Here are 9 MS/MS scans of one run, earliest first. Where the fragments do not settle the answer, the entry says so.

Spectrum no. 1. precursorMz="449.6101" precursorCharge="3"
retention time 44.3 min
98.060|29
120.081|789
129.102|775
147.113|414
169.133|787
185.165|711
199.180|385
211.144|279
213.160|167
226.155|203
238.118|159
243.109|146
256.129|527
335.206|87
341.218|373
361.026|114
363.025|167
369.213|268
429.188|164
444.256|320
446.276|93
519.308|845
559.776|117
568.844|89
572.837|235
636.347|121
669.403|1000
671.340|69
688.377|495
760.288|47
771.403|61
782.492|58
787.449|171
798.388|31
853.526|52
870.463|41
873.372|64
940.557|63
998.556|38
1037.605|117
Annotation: 444.256: y4, 669.403: y6, 335.206: y6++, 782.492: y7, 853.526: y8, 940.557: y9, 1037.605: y10, 519.308: y10++, 568.844: y11++, 211.144: b2, 238.118: internal-PSA-H2O, 256.129: internal-PSA, 369.213: internal-PSAI
Assignment: LPVPSAIPKPATR
Assignment confidence: 0.99
Elemental formula: C62H107N17O16 | Species: Mus musculus | Residues whose order the peaks leave open: L1-P2, P8-K9, P10-R13

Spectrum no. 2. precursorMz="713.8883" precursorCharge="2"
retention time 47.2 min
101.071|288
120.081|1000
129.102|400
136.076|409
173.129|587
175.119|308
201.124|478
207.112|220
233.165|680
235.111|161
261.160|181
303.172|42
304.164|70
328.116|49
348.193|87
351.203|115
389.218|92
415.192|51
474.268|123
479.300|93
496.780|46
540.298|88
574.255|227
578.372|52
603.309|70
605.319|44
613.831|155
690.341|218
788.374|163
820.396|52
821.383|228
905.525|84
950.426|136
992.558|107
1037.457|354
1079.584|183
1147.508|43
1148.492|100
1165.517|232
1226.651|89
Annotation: 351.203: y3, 479.300: y4, 578.372: y5, 905.525: y9, 992.558: y10, 496.780: y10++, 1079.584: y11, 540.298: y11++, 1226.651: y12, 613.831: y12++, 201.124: b2, 348.193: b3, 129.102: y1-H2O, 605.319: y12-NH3++, 173.129: a2, 120.081: Imm-F
Assignment: SLFSSNGGVVKGFK
Assignment confidence: 0.99
Elemental formula: C65H103N17O19 | Species: Mus musculus | Residues whose order the peaks leave open: S1-L2, N6-V9, G12-K14

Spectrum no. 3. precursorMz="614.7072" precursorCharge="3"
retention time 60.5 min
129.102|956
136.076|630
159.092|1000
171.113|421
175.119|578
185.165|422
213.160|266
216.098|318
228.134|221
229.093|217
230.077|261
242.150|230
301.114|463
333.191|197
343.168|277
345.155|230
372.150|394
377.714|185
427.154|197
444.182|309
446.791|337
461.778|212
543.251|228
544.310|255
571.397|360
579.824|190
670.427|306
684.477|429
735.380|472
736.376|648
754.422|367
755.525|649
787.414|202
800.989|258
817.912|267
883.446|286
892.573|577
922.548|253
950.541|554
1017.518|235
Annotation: 175.119: y1, 571.397: y5, 684.477: y6, 892.573: y8, 446.791: y8++, 800.989: y14++, 242.150: b2, 754.422: b6, 377.714: b6++, 950.541: b8, 544.310: b9++, 579.824: b10++, 922.548: a8
Assignment: LQEIRNPVHAIGLLIR
Assignment confidence: 0.90
Elemental formula: C83H144N26O21 | Species: Mus musculus | Residues whose order the peaks leave open: L1-Q2, E3-N6, P7-V8, G12-I15

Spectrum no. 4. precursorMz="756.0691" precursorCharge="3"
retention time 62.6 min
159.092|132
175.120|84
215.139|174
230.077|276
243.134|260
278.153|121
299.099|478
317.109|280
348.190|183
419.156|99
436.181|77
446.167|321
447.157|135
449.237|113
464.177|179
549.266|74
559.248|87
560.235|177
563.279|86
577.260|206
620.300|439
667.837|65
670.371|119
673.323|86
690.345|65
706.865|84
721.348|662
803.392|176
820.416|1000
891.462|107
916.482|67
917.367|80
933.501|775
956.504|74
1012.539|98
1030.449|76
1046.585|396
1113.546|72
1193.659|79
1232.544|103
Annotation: 278.153: y2, 1113.546: y9, 706.865: y11++, 891.462: y14++, 1012.539: y16++, 243.134: b2, 215.139: a2, 159.092: Imm-W
Assignment: IEIEKLQWLHQQELAEMK
Assignment confidence: 0.90
Elemental formula: C102H164N26O30S | Species: Mus musculus | Residues whose order the peaks leave open: I1-E2, I3-E4, K5-Q7, W8-L9, H10-E16, M17-K18

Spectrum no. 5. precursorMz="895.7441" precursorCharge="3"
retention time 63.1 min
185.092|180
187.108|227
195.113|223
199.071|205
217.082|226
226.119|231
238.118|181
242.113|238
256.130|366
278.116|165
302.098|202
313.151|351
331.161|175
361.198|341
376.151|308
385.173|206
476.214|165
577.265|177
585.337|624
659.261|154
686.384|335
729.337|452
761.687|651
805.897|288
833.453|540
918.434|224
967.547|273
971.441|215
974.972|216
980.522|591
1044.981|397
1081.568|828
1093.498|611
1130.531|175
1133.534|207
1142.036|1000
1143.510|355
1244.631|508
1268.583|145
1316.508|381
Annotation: 278.116: y2, 1316.508: y13, 1044.981: y21++, 1093.498: y22++, 1142.036: y23++, 187.108: b2, 1268.583: b26++, 1133.534: y23-NH3++, 256.130: b3-H2O, 385.173: b4-H2O, 226.119: internal-AGP
Assignment: VSSEPPPLSLAGPHPGMGDAANHMGQM
Assignment confidence: 0.90
Elemental formula: C113H177N33O37S3 | Species: Mus musculus | Residues whose order the peaks leave open: V1-S2, S3-E4, P7-H14, P15-G25

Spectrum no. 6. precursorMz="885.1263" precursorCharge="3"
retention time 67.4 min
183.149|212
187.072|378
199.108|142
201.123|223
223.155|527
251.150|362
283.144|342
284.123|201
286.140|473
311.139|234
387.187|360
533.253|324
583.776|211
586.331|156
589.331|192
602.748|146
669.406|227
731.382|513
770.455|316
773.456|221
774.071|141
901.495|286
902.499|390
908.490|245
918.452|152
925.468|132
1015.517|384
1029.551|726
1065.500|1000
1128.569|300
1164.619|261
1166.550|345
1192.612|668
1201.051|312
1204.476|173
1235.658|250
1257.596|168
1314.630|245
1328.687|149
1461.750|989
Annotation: 589.331: y5, 773.456: y7, 902.499: y8, 1235.658: y11, 1461.750: y13, 731.382: y13++, 669.406: b6, 770.455: b7, 901.495: b8, 1029.551: b9, 1192.612: b10, 1164.619: a10, 284.123: internal-PEG
Assignment: TRQLGLTMQYPEGYLEALANKEK
Assignment confidence: 0.90
Elemental formula: C117H189N31O37S | Species: Mus musculus | Residues whose order the peaks leave open: T1-L6, P11-E12, G13-L15, A17-L18, A19-K23

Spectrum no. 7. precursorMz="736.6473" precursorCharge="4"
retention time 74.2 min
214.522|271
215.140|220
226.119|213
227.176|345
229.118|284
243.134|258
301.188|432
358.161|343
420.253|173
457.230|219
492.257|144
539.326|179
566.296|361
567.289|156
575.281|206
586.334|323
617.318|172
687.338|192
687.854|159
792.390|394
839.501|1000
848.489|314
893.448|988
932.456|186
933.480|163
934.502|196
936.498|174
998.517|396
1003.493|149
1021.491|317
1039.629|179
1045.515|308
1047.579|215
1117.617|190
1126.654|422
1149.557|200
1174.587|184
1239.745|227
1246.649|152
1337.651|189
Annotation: 301.188: y3, 839.501: y8, 420.253: y8++, 1039.629: y10, 1126.654: y11, 1239.745: y12, 848.489: y16++, 227.176: b2, 566.296: b5, 792.390: b7, 893.448: b8, 1021.491: b9, 1149.557: b10, 575.281: b10++, 1003.493: b9-H2O, 215.140: internal-IE-CO, 229.118: internal-DI, 243.134: internal-IE, 358.161: internal-DIE, 457.230: internal-VDIE
Assignment: ILSHDPETQQVDIEVLSSLPALKEPGK
Assignment confidence: 0.90
Elemental formula: C130H215N33O44 | Species: Mus musculus | Residues whose order the peaks leave open: S3-D5, P6-E7, D12-V15, S18-L19, P20-E24, P25-K27
Probable second peptide in the scan: YQQQYLQPLPLTHYELVTDTFGHR/4 at m/z 737.62, with 617.318: y5, 932.456: y8, 1174.587: y10, 1337.651: y11

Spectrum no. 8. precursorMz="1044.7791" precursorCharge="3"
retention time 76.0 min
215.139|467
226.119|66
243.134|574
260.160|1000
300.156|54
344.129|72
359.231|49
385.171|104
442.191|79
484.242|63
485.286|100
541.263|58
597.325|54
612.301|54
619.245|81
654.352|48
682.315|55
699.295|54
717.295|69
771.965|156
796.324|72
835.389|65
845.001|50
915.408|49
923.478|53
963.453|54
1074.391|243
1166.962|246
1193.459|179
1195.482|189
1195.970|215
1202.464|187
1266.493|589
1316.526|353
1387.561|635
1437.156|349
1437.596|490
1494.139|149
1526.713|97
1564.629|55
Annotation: 260.160: y2, 359.231: y3, 243.134: b2, 717.295: b6, 1564.629: b13, 1166.962: b21++, 1195.482: b22++, 1387.561: b26++, 699.295: b6-H2O, 215.139: a2, 226.119: internal-AGP, 300.156: internal-AEV, 344.129: internal-PDM, 385.171: internal-PSAE, 484.242: internal-PSAEV, 597.325: internal-PSAEVL
Assignment: IEPDMMSMEHSFETASHDGEAGPSAEVLQ
Assignment confidence: 0.90
Elemental formula: C130H198N34O50S3 | Species: Mus musculus | Residues whose order the peaks leave open: I1-E2, P3-M6, S7-E13, T14-A21, P23-E26, L28-Q29

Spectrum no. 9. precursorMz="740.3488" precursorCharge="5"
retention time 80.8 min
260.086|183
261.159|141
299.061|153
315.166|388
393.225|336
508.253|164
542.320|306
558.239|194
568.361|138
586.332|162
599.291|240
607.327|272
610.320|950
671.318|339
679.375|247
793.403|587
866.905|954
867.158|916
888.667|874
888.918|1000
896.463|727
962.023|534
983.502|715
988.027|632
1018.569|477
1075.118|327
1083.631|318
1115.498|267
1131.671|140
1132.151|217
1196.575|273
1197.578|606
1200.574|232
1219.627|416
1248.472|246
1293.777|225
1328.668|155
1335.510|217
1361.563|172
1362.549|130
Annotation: 393.225: y3, 508.253: y4, 607.327: y5, 793.403: y6, 983.502: y16++
Assignment: FSGDLDDQTCREDLHFLFSNHGEIKWVDFAR
Assignment confidence: 0.60

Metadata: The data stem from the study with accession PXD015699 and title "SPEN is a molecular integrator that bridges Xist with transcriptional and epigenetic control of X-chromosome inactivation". Sampled organism(s): Mus musculus. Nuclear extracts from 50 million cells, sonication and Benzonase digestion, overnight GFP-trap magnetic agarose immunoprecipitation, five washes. Experimental condition: material: nuclear extract; extract: GFP-trap immunoprecipitate. The digesting enzyme was trypsin. Peptides were fragmented with HCD and the spectra were recorded on Q Exactive HF-X.